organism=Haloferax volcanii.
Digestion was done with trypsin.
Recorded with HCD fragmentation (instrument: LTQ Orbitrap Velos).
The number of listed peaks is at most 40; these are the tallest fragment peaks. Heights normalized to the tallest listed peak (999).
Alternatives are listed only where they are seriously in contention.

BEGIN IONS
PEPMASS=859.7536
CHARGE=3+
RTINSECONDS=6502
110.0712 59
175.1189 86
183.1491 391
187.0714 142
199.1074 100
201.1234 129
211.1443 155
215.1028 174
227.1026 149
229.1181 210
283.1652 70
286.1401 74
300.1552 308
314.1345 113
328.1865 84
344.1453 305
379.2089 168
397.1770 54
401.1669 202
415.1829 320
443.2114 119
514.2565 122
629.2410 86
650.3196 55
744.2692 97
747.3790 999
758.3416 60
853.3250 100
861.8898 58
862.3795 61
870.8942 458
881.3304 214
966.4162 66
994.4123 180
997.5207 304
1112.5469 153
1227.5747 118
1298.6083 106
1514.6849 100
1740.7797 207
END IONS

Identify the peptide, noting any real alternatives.
VDIDALPIPESEADDHLPAAEGFR
Match probability: 99%

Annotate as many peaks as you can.
immonium H = 110.07, y1 = 175.12, internal-LP-CO = 183.15, internal-DA = 187.07, internal-PE-CO = 199.11, internal-DI-CO = 201.12, internal-LP = 211.14, b2 = 215.10, internal-PE = 227.10, internal-DI = 229.12, internal-IDA = 300.16, internal-PES = 314.13, b3 = 328.19, internal-DID = 344.15, y3 = 379.21, internal-DIDA = 415.18, b4 = 443.21, internal-PESEAD = 629.24, y6 = 650.32, y7 = 747.38, y16-H2O++ = 861.89, y16-NH3++ = 862.38, y16++ = 870.89, y9 = 997.52, y10 = 1112.55, y11 = 1227.57, y12 = 1298.61, y14 = 1514.68, y16 = 1740.78

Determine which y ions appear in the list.
y1, y3, y6, y7, y9, y10, y11, y12, y14 and y16.

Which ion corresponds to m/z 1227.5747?
The ion y11 accounts for m/z 1227.5747: the last 11 residues (DDHLPAAEGFR), charge 1+.

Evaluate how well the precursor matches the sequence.
The theoretical m/z is 859.7538, which gives an error of -0.2 ppm.

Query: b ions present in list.
b2, b3 and b4.